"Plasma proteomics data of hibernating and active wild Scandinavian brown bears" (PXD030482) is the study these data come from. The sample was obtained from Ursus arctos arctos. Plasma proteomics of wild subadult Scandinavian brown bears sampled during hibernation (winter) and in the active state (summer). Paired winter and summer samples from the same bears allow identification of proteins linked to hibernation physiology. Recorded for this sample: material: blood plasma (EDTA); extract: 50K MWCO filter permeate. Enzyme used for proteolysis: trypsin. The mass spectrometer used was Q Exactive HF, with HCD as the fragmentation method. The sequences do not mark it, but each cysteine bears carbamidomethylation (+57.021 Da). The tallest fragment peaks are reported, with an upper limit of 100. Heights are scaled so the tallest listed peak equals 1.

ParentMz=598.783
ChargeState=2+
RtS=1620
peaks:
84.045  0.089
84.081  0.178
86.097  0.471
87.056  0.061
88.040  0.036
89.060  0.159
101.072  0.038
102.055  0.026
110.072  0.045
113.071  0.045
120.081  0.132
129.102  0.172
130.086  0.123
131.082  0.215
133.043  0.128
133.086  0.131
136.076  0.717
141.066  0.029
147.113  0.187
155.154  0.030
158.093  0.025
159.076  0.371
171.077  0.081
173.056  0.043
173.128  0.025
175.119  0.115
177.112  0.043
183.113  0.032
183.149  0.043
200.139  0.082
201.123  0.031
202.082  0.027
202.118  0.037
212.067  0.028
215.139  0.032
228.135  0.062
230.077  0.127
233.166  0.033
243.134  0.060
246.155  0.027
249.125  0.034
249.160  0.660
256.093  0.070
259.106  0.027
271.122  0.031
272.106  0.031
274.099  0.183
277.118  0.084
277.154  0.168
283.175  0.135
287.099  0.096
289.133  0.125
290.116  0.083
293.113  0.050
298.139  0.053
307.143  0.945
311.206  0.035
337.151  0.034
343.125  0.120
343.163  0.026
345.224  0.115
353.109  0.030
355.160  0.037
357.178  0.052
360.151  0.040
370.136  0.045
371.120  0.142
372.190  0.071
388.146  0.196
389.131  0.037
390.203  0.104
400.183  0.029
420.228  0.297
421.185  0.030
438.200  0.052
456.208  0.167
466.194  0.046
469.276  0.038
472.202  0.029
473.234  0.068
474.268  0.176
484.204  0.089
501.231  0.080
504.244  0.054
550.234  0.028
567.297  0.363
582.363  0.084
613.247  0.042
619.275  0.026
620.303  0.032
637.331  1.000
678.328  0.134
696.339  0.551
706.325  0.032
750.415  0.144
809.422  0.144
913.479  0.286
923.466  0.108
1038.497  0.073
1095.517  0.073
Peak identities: y1 (147.113), y2 (307.143), y3 (420.228), y4 (567.297), y5 (696.339), y6 (809.422), y7 (923.466), y8 (1038.497), y9 (1095.517), b2 (159.076), b4 (388.146), b5 (501.231), y1-H2O (129.102), y1-NH3 (130.086), y2-H2O (289.133), y2-NH3 (290.116), y5-H2O (678.328), b2-H2O (141.066), b3-H2O (256.093), b4-H2O (370.136), b4-NH3 (371.120), b5-NH3 (484.204), b6-NH3 (613.247), a2 (131.082), a4 (360.151), a5 (473.234), internal GD (173.056), internal NI-CO (200.139), internal DN-CO (202.082), internal IE-CO (215.139), internal NI (228.135), internal DN (230.077), internal IE (243.134), internal EF-CO (249.125), internal EF-H2O (259.106), internal EF (277.118), internal GDN (287.099), internal DNI (343.163), internal NIE (357.178), internal IEF-H2O (372.190), internal IEF (390.203), internal GDNI (400.183), internal DNIE (472.202), internal NIEF (504.244), internal EFIC (550.234), immonium E-H2O (84.045), immonium K-NH3 (84.081), immonium L/I (86.097), immonium N (87.056), immonium D (88.040), immonium E (102.055), immonium F (120.081), immonium C(cam) (133.043)
Best hit: TGDNIEFICK
Assignment confidence: confident, 99%
Formula: C51H81N13O18S
Calculated monoisotopic mass: 1195.5543 Da
Bond coverage: 9 of 9
Residues whose order the peaks leave open: none